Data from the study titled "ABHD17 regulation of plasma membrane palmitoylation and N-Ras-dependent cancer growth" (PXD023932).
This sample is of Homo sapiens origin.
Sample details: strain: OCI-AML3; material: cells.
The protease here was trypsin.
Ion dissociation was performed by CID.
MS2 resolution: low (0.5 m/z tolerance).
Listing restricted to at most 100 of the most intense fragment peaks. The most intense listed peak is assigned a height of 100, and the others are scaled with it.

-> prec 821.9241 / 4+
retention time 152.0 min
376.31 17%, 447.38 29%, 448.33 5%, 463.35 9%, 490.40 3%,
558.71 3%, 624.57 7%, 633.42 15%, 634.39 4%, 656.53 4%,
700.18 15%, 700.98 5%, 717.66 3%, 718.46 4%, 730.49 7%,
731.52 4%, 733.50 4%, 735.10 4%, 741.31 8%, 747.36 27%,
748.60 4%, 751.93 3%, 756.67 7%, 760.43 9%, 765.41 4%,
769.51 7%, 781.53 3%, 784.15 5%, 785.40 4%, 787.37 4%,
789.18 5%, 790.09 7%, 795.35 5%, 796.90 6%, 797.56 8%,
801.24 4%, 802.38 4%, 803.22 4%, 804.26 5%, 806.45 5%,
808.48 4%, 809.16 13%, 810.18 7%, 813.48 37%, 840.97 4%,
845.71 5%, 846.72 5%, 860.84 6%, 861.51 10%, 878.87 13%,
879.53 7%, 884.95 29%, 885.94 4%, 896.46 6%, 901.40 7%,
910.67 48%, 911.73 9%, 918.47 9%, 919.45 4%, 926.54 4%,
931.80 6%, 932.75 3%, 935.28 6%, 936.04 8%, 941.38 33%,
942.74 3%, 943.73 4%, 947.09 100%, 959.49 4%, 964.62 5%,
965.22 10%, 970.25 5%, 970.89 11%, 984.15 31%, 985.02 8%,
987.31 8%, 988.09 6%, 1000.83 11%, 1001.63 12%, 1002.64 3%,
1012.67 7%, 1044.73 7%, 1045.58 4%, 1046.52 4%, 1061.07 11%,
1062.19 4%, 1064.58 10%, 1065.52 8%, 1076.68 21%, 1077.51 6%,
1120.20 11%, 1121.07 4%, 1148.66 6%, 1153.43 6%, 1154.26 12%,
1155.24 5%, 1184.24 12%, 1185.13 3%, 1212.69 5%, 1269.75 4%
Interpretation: unknown
Neutral mass: 3283.667 Da